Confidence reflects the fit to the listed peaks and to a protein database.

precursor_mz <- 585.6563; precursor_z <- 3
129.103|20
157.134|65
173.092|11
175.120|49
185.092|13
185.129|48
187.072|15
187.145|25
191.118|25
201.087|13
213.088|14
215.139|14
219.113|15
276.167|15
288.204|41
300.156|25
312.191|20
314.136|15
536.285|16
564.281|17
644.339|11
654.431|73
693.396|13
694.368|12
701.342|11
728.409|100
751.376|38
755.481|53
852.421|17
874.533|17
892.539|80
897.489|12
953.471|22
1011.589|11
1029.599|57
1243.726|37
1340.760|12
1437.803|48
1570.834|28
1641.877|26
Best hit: LADPDTLHHTPIGVLR
Assignment confidence: 99%
PTMs: none
Theoretical neutral mass: 1753.9475 Da
Matched intensity: 78%
Bond coverage: 10 of 15
Protein match: 2-oxoglutarate oxidoreductase subunit KorB (korB, A0ABY3Z4E1)
Position in protein: 308-323
Neutral mass: 1753.947 Da
Order not shown by the fragments: P4-D5, T6-L7, P11-V14
Fragment ions: 728.409 [y13(2+)] | 892.539 [y8] | 654.431 [y6] | 157.134 [a2] | 1029.599 [y9] | 755.481 [y7] | 175.120 [y1] | 1437.803 [y13-H2O] | 185.129 [b2] | 288.204 [y2] | 1243.726 [y11] | 1570.834 [y14] | 1641.877 [y15] | 300.156 [b3] | 187.145 [int TL-CO] | 312.191 [int TPI] | 874.533 [y8-H2O] | 564.281 [int PDTLH] | 314.136 [int PDT] | 187.072 [int AD] | 213.088 [int DP] | 215.139 [int TL] | 185.092 [int DP-CO] | 701.342 [int PDTLHH] | 1011.589 [y9-H2O]

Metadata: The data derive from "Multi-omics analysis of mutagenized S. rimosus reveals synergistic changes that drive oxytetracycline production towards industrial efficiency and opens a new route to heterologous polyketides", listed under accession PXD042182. Sampled organism(s): Streptomyces rimosus subsp. rimosus. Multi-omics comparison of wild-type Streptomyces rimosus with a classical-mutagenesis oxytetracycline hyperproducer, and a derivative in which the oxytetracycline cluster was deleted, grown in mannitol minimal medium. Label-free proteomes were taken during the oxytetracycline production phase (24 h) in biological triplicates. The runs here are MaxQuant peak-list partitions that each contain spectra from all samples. Conditions of this sample: material: cells. The sample was digested using trypsin. Acquisition instrument: Q Exactive HF. Charge deconvolution was applied to those fragments whose charge was readable.